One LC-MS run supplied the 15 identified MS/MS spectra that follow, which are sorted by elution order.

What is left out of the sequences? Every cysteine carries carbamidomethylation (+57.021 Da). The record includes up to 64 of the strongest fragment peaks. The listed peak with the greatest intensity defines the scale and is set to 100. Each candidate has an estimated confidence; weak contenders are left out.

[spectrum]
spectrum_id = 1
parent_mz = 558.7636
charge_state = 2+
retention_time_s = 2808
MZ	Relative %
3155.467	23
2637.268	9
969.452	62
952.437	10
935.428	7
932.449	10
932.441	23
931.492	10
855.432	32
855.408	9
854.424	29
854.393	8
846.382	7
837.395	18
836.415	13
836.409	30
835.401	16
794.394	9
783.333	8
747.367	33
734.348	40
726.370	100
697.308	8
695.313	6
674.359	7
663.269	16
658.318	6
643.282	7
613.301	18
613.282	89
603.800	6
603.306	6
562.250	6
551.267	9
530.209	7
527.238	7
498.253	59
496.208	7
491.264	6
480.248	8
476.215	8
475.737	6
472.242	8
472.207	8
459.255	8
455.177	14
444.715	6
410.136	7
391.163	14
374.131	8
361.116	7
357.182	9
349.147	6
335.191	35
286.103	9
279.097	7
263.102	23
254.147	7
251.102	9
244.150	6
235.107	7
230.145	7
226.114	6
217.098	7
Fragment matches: [(230.145, "y2-H2O"), (235.107, "a2"), (251.102, "internal YS"), (263.102, "b2"), (279.097, "internal DY"), (335.191, "y3"), (374.131, "b3-NH3"), (391.163, "b3"), (472.207, "internal DQID"), (480.248, "y4-H2O"), (498.253, "y4"), (613.282, "y5"), (726.370, "y6"), (836.415, "y7-H2O"), (837.395, "y7-NH3"), (854.424, "y7"), (952.437, "y8-NH3"), (969.452, "y8")]
Interpretation: FDQIDYSTK - near certain
Precursor mass error: -0.8 ppm
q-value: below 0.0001
Protein match: Respiratory supercomplex factor 2 homolog C1565.01 (rcf2, Q9P3B2)

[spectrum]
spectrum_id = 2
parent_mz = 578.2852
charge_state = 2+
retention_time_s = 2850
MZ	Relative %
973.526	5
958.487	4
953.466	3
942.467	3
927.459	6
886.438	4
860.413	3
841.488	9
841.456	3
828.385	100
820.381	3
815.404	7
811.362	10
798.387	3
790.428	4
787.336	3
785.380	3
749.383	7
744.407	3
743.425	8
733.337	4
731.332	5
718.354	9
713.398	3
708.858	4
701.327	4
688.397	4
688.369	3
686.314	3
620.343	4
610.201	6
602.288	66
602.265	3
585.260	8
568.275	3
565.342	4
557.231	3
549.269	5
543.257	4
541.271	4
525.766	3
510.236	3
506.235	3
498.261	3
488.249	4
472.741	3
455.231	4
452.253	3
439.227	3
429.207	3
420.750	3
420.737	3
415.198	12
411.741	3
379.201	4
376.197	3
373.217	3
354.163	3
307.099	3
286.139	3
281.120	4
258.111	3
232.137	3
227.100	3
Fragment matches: [(376.197, "y3"), (455.231, "y8-H2O++"), (585.260, "y5-NH3"), (602.288, "y5"), (731.332, "y6"), (811.362, "y7-NH3"), (828.385, "y7"), (927.459, "y8")]
Interpretation: DIVPEPENSR - near certain
Precursor mass error: -0.8 ppm
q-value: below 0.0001
Protein match: Siroheme biosynthesis protein met8 (met8, O14172)

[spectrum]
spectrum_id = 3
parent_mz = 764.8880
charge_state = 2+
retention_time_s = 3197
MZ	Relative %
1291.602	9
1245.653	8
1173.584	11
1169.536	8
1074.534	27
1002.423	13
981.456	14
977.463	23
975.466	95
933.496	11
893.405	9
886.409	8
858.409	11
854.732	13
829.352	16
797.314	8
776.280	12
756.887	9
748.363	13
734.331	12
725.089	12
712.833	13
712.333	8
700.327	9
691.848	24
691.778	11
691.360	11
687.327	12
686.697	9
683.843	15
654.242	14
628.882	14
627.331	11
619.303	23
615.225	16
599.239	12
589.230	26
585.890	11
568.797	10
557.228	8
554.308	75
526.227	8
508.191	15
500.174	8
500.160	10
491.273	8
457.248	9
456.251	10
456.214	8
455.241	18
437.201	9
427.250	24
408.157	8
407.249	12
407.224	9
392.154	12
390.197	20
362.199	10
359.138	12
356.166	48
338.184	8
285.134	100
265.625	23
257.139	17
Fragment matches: [(257.139, "a2"), (285.134, "b2"), (455.241, "b4"), (554.308, "b5"), (615.225, "internal PDSGEE"), (691.360, "y13++"), (975.466, "y9"), (1074.534, "y10")]
Interpretation: FHAVVPDSGEEITK - very likely
Precursor mass error: +3.0 ppm
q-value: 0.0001
Protein match: Uncharacterized protein PYUK71.03c (SPAPYUK71.03c, Q9UT00)

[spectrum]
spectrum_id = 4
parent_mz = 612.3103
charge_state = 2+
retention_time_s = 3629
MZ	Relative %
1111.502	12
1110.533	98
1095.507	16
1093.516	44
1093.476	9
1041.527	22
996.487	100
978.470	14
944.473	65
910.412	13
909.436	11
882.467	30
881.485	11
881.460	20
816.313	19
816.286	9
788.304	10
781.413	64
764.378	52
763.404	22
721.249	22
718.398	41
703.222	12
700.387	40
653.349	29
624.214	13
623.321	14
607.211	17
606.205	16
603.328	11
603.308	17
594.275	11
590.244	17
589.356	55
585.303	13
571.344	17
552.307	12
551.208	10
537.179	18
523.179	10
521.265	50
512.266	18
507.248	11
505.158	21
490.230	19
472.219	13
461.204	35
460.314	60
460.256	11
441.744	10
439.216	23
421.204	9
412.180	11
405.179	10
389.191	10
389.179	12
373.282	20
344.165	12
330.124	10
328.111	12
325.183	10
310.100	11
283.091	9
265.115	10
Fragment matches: [(373.282, "y3"), (460.314, "y4"), (490.230, "y8-NH3++"), (571.344, "y5-H2O"), (589.356, "y5"), (603.308, "p-H2O++"), (700.387, "y6-H2O"), (718.398, "y6"), (881.460, "y7"), (978.470, "y8-H2O"), (996.487, "y8"), (1093.516, "y9-NH3"), (1110.533, "y9")]
Interpretation: INDYEESLLK - near certain
Precursor mass error: -1.7 ppm
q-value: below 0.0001
Protein match: Malate dehydrogenase, mitochondrial (MDH1, Q9Y7R8)

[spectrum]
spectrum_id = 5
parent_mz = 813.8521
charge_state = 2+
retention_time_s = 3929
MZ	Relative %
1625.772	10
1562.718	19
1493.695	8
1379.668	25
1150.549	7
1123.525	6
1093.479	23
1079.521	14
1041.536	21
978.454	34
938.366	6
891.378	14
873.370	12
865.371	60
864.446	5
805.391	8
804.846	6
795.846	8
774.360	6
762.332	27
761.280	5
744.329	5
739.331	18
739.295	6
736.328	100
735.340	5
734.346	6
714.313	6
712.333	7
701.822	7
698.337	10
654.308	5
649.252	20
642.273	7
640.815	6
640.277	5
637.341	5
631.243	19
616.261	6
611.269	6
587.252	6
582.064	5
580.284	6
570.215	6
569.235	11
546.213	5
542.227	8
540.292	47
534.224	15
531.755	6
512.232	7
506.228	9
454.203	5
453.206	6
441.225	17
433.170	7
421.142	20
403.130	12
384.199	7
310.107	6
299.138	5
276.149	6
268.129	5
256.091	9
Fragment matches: [(256.091, "b3-H2O"), (403.130, "b4-H2O"), (421.142, "b4"), (453.206, "y3"), (506.228, "a5"), (534.224, "b5"), (631.243, "b6-H2O"), (649.252, "b6"), (698.337, "b7-CH4SO"), (736.328, "y6"), (744.329, "b7-H2O"), (762.332, "b7"), (804.846, "p-H2O++"), (865.371, "y7"), (873.370, "b8-H2O"), (891.378, "b8"), (978.454, "y8"), (1093.479, "y9")]
Interpretation: DTGM[Oxidation]LDIEPADYDR - very likely
Precursor mass error: +1.1 ppm
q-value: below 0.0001
Protein match: Protein cwh43 (cwh43, Q9HDZ2)
Likely also present: GVHFVPPEESAQTNI (2+), giving b4 441.225, b5 540.292, b10 1079.521, b11 1150.549, b13 1379.668

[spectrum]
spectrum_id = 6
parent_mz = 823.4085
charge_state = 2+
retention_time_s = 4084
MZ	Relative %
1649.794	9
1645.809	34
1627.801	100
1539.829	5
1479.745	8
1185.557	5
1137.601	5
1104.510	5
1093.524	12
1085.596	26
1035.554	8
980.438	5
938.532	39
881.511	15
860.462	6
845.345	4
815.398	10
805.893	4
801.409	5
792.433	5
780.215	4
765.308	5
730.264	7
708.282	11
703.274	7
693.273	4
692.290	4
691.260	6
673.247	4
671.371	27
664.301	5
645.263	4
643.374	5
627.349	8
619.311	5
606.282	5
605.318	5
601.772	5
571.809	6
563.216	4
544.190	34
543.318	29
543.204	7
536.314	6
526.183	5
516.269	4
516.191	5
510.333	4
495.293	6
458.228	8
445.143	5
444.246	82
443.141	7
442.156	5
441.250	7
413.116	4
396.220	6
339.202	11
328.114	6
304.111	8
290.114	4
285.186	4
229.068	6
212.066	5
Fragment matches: [(328.114, "b3-NH3"), (339.202, "internal PIQ"), (441.250, "y8++"), (442.156, "b4-H2O"), (443.141, "b4-NH3"), (444.246, "y4"), (543.204, "b5-H2O"), (543.318, "y5"), (544.190, "b5-NH3"), (671.371, "y6"), (691.260, "b6-NH3"), (708.282, "b6"), (765.308, "b7"), (845.345, "b8-NH3"), (881.511, "y8"), (938.532, "y9"), (1085.596, "y10"), (1185.557, "b11-NH3"), (1645.809, "p")]
Interpretation: QESDTFGPIQVPAEK - very likely
Precursor mass error: +1.8 ppm
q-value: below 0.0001
Protein match: Fumarate hydratase, mitochondrial (fum1, O94552)

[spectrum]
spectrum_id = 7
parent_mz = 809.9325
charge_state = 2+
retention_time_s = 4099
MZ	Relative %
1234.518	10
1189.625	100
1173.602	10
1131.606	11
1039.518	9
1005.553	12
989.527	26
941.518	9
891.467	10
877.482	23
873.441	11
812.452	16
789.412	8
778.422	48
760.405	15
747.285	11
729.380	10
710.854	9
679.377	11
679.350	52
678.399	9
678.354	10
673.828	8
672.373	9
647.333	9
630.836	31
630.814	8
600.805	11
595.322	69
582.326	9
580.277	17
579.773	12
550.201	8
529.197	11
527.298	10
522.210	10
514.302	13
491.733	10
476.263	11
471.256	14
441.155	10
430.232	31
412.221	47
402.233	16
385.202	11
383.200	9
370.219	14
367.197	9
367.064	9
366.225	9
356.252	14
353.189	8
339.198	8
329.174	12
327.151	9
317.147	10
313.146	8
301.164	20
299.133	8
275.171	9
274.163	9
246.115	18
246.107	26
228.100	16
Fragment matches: [(228.100, "b3-H2O"), (246.107, "b3"), (402.233, "a5"), (412.221, "b5-H2O"), (430.232, "b5"), (595.322, "y12++"), (630.836, "y13++"), (679.350, "y7"), (729.380, "y15-NH3++"), (760.405, "y8-H2O"), (778.422, "y8"), (877.482, "y9"), (1005.553, "y10"), (1189.625, "y12")]
Interpretation: SGTLAPSQVVGFGTAAR - very likely
Precursor mass error: +1.8 ppm
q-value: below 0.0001
Protein match: Probable cysteine desulfurase, mitochondrial (SPBC21D10.11c, O74351)

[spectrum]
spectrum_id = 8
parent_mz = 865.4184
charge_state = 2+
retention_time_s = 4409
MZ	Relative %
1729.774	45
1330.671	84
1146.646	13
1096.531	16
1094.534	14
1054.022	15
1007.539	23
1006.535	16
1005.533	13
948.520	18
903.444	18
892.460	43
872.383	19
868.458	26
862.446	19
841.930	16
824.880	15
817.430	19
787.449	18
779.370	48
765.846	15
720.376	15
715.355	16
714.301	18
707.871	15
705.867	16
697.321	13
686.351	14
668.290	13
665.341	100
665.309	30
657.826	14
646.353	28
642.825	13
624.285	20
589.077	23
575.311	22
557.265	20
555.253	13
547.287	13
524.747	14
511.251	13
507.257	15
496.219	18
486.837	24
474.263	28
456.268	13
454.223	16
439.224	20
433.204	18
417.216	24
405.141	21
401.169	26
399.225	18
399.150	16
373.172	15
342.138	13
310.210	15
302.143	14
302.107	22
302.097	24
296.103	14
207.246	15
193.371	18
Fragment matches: [(302.097, "b3"), (373.172, "a4"), (401.169, "b4"), (474.263, "y4"), (575.311, "y5"), (646.353, "y6"), (665.341, "y12++"), (705.867, "y13-H2O++"), (714.301, "b7"), (903.444, "y8")]
Interpretation: DGEVPTDLEQATGLER - very likely
Precursor mass error: +3.2 ppm
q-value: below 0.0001
Protein match: Cytochrome c oxidase subunit 4, mitochondrial (cox4, P79010)

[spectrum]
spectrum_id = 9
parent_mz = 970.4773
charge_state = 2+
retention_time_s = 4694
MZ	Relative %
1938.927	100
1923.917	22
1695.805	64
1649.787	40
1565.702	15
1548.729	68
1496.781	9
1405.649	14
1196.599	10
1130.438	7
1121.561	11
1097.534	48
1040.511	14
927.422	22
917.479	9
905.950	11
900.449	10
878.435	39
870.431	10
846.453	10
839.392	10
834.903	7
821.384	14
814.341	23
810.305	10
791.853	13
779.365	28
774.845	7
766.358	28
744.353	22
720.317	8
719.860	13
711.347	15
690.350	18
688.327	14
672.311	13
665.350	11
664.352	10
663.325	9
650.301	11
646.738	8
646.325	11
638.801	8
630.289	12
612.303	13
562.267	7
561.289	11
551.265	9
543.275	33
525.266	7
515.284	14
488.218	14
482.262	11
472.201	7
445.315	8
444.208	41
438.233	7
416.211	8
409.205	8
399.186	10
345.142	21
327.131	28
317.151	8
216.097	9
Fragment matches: [(327.131, "b4-H2O"), (345.142, "b4"), (416.211, "a5"), (444.208, "b5"), (515.284, "a6"), (525.266, "b6-H2O"), (543.275, "b6"), (744.353, "b8"), (814.341, "y6"), (900.449, "b10"), (927.422, "y7"), (1040.511, "y8"), (1097.534, "y9"), (1196.599, "y10")]
Interpretation: DASAVVNSVGILM[Oxidation]ENNYK - very likely
Precursor mass error: +2.2 ppm
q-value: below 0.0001
Protein match: Ubiquinone biosynthesis protein coq11, mitochondrial (coq11, O74482)

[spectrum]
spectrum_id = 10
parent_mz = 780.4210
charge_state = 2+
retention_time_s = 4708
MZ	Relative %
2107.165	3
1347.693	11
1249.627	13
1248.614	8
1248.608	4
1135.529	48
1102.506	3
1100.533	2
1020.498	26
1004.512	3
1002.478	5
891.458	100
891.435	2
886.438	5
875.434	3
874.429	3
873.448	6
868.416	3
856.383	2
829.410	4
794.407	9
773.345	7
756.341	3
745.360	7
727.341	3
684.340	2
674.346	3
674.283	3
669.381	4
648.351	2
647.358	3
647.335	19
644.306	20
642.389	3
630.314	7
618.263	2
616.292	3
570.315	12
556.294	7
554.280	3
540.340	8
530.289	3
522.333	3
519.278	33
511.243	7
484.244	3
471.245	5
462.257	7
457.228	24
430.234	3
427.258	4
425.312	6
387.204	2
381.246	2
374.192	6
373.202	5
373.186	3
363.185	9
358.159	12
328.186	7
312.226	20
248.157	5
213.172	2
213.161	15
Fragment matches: [(213.161, "b2"), (248.157, "y2"), (312.226, "b3"), (328.186, "internal VLD"), (358.159, "internal LDE"), (363.185, "y3"), (373.186, "internal PFQ"), (425.312, "b4"), (427.258, "internal VVLD"), (457.228, "internal VLDE"), (462.257, "y4"), (519.278, "y5"), (522.333, "b5-H2O"), (540.340, "b5"), (616.292, "y11-NH3++"), (630.314, "y6-NH3"), (644.306, "internal PFQGVD"), (647.335, "y6"), (669.381, "b6"), (674.346, "y12++"), (794.407, "y7"), (873.448, "y8-H2O"), (874.429, "y8-NH3"), (891.458, "y8"), (1002.478, "y9-H2O"), (1020.498, "y9"), (1135.529, "y10"), (1248.608, "y11"), (1347.693, "y12")]
Interpretation: LVVLDEPFQGVDTK - near certain
Precursor mass error: +2.0 ppm
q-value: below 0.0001
Protein match: Uncharacterized ABC transporter ATP-binding protein C323.04 (SPAC323.04, Q9UT95)

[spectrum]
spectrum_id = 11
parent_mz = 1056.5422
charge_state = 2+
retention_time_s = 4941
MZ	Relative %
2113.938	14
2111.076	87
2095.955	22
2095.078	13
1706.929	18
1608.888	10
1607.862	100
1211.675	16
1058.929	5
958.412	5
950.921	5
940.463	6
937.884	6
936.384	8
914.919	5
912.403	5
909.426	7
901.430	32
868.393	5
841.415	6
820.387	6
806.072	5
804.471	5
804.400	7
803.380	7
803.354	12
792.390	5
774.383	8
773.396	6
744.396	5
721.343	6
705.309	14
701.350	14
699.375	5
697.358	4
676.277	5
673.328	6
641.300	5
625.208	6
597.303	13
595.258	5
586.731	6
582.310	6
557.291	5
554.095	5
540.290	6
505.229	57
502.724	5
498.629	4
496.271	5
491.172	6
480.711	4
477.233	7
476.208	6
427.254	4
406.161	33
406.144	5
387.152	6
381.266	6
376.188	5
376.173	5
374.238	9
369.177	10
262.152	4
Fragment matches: [(374.238, "y3"), (406.161, "b3"), (477.233, "a4"), (505.229, "b4"), (701.350, "b6"), (901.430, "b8"), (1607.862, "y15"), (1706.929, "y16")]
Interpretation: FEEVPVAEPGQDEVLVNIK - very likely
Precursor mass error: -4.2 ppm
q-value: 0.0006
Protein match: Alcohol dehydrogenase (adh1, P00332)

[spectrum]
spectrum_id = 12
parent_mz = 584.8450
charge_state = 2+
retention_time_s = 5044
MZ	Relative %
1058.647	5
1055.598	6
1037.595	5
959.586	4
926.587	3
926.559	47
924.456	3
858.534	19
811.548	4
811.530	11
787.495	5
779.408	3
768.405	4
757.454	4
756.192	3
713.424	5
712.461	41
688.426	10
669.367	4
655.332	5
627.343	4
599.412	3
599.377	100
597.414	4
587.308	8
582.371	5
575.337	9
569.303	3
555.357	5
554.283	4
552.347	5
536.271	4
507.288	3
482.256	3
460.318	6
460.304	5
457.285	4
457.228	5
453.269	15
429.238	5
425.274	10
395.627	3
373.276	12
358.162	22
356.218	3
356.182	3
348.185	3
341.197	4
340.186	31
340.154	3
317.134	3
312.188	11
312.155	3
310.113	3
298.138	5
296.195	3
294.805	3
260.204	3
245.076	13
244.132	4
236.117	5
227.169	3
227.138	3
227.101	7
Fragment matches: [(227.101, "internal PE"), (245.076, "internal ED"), (340.154, "b3-H2O"), (340.186, "internal LPE"), (356.218, "internal EIL"), (358.162, "b3"), (429.238, "a4"), (453.269, "internal LPEI"), (457.228, "b4"), (599.377, "y5"), (712.461, "y6"), (811.530, "y7"), (926.559, "y8"), (1037.595, "y9-H2O"), (1055.598, "y9")]
Interpretation: LEDVLPEILK - near certain
Precursor mass error: +0.3 ppm
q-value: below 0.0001
Protein match: eIF-2-alpha kinase activator gcn1 (gcn1, Q10105)

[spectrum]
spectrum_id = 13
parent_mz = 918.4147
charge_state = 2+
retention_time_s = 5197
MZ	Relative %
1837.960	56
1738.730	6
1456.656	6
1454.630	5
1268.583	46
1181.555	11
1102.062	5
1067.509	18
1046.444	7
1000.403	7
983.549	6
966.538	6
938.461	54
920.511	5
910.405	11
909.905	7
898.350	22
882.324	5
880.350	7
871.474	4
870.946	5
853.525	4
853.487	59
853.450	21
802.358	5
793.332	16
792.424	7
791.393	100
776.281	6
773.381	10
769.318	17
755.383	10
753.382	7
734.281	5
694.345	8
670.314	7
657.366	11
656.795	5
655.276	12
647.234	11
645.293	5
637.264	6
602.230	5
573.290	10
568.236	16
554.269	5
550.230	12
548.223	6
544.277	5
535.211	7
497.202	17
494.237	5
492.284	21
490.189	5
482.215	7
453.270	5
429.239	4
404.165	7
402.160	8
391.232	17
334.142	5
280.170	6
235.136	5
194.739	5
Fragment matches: [(334.142, "internal FDA"), (391.232, "y3"), (402.160, "internal ASNE"), (492.284, "y4"), (497.202, "b4"), (550.230, "b5-H2O"), (568.236, "b5"), (637.264, "b6-H2O"), (645.293, "internal PSDTPF"), (655.276, "b6"), (670.314, "y12++"), (694.345, "y6"), (769.318, "b7"), (773.381, "y7-H2O"), (791.393, "y7"), (880.350, "b8-H2O"), (898.350, "b8"), (909.905, "p-NH3++"), (910.405, "p-NH3++ 13C"), (938.461, "y8"), (1067.509, "y9"), (1181.555, "y10"), (1268.583, "y11"), (1454.630, "y13")]
Interpretation: SFFDASNEFPSDTPFK - near certain
Precursor mass error: +5.4 ppm
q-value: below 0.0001
Protein match: Protein sey1 (sey1, Q9UTE0)

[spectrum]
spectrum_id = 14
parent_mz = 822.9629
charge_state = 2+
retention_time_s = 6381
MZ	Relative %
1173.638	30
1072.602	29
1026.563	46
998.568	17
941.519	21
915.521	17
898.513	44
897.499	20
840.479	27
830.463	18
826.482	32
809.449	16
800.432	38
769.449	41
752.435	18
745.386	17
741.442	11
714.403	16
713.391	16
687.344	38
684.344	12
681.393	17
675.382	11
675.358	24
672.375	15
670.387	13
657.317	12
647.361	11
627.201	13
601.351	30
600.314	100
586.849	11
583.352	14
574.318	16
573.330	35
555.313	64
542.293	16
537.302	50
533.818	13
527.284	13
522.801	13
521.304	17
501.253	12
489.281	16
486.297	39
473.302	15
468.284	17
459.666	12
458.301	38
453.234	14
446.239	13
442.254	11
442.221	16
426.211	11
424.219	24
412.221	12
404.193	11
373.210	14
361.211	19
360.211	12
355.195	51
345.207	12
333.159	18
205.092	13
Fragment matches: [(333.159, "internal GFQ"), (355.195, "b4-H2O"), (360.211, "y3"), (373.210, "b4"), (404.193, "internal AGFQ"), (446.239, "internal GFQL"), (458.301, "a5"), (468.284, "b5-H2O"), (473.302, "y4"), (486.297, "b5"), (555.313, "b6-H2O"), (573.330, "b6"), (583.352, "y5-H2O"), (600.314, "internal PVAGFQ"), (601.351, "y5"), (670.387, "b7"), (769.449, "b8"), (840.479, "b9"), (897.499, "b10"), (1026.563, "b11-H2O"), (1072.602, "y10")]
Interpretation: LGTTLSPVAGFQLLDI - near certain
Precursor mass error: -1.3 ppm
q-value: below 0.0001
Protein match: Sphingoid long chain base kinase 4 (lcb4, O14159)

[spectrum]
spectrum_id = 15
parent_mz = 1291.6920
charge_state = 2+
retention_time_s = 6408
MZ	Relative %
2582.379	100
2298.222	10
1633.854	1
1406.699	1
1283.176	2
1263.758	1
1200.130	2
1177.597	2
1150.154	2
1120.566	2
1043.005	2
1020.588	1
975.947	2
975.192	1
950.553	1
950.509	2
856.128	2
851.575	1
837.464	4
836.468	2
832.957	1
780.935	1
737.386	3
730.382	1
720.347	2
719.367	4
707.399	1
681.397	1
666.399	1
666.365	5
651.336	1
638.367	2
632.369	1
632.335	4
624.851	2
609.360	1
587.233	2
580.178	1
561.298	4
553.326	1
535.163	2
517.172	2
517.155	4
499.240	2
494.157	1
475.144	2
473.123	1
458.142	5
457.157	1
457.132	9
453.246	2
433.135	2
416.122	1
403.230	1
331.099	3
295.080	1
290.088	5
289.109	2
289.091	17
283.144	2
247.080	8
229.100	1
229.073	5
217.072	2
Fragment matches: [(403.230, "y3"), (561.298, "y5"), (632.335, "y6"), (638.367, "a7"), (666.365, "b7"), (719.367, "y7"), (737.386, "b8"), (836.468, "b9"), (950.509, "y19-NH3++"), (1020.588, "b11"), (1120.566, "y11"), (1283.176, "p-NH3++"), (1633.854, "y16"), (2298.222, "y23"), (2582.379, "p")]
Interpretation: NAVPNAVAVLADILTNSSISASAVER - very likely
Precursor mass error: -0.7 ppm
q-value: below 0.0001
Protein match: Probable mitochondrial-processing peptidase subunit beta (qcr1, Q9P7X1)

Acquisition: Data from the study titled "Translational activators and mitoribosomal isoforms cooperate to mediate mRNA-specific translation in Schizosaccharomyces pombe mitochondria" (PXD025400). Organism: Schizosaccharomyces pombe 927. The sample: material: mitochondria; extract: anti-cMyc immunoprecipitate. Digestion of the proteins employed trypsin. MS/MS acquired on timsTOF Pro.